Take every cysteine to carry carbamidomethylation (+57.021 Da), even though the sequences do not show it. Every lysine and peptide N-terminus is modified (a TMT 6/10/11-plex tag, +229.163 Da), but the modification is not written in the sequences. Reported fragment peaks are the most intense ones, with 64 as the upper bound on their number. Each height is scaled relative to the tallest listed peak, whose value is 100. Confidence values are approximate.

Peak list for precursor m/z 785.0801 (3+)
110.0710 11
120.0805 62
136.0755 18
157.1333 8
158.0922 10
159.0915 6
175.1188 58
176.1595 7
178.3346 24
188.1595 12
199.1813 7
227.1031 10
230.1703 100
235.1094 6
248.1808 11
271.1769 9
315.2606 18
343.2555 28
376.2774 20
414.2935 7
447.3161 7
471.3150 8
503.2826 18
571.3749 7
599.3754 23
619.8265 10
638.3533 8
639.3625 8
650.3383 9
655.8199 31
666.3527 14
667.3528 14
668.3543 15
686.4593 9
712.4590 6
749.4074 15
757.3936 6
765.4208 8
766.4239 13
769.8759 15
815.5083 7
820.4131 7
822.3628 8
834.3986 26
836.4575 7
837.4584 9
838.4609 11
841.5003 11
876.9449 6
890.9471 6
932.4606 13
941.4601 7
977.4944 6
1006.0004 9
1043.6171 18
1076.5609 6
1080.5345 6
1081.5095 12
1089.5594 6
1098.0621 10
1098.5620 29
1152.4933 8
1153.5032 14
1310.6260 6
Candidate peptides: {"LAGQLESMNDVEELTALLR with a sodium ion in place of a proton (+21.982 Da); the site is not settled": 0.90}
Protein match: Smoothelin (SMTN, P53814)
Position in protein: 82-100
Protein's organism: Homo sapiens
Neutral mass: 2352.218 Da
Fragment matches: 158.09 -> y1-17, 175.12 -> y1, 230.17 -> intact tag, 271.18 -> y2-17, 315.26 -> a1, 343.26 -> b1, 414.29 -> b2, 471.32 -> b3, 599.38 -> b4, 686.46 -> y6, 712.46 -> b5, 815.51 -> y7, 841.50 -> b6, 1006.00 -> y18(2+), 1043.62 -> y9, 1310.63 -> b10

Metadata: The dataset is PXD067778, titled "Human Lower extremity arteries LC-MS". Sampled organism(s): Homo sapiens. Experimental condition: material: lower extremity artery. Digested with trypsin. Mass spectrometer TripleTOF 5600, fragmentation HCD.